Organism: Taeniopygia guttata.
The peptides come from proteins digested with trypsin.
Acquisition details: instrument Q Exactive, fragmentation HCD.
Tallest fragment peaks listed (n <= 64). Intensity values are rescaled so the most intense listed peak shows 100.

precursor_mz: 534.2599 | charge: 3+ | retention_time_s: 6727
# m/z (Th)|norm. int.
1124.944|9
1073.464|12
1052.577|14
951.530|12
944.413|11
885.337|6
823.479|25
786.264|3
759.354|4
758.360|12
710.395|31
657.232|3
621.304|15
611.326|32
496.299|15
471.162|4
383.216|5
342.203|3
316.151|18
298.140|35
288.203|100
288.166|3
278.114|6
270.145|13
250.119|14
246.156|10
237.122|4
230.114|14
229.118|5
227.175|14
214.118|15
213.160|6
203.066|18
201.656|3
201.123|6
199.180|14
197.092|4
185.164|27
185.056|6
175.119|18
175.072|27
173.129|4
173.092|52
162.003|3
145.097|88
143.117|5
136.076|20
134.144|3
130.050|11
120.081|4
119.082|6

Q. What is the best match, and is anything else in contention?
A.
1) DSLLVEGEHSMDLR - near certain

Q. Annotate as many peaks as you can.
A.
175.119 → y1
288.203 → y2
621.304 → y5
758.360 → y6
944.413 → y8
1073.464 → y9
203.066 → b2
316.151 → b3
185.056 → b2-H2O
298.140 → b3-H2O
175.072 → a2
342.203 → int LVE
471.162 → int HSMD

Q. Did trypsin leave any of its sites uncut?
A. None were missed.